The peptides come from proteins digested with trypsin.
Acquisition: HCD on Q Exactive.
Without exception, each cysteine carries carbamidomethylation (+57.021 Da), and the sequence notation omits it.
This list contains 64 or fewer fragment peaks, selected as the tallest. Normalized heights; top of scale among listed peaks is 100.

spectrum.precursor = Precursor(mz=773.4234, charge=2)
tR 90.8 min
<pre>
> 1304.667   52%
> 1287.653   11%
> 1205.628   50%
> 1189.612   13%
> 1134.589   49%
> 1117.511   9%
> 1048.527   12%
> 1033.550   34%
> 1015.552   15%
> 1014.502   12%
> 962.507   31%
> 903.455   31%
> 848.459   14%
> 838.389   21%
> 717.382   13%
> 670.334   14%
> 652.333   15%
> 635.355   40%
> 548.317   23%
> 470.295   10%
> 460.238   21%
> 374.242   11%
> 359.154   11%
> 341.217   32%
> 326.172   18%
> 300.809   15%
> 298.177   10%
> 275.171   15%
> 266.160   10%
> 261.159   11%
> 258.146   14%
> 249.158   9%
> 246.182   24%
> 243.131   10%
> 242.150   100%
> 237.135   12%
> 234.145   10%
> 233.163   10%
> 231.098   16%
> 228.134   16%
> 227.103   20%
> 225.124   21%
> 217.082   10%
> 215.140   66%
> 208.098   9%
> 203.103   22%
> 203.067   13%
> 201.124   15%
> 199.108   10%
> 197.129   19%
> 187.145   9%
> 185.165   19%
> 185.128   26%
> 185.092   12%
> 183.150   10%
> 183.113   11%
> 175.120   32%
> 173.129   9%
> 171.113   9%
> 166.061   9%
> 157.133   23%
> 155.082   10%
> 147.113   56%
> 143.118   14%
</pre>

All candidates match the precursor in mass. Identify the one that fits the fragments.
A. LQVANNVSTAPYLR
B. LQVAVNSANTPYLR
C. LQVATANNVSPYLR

Candidate C: LQVATANNVSPYLR. b and y ions matched to peaks: 6 for A, 6 for B and 10 for C.

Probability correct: 99%
What each peak is:
175.12 y1
548.32 y4
635.36 y5
848.46 y7
962.51 y8
1033.55 y9
1134.59 y10
1205.63 y11
242.15 b2
341.22 b3
717.38 y6-NH3
1015.55 y9-H2O
1287.65 y12-NH3
225.12 b2-NH3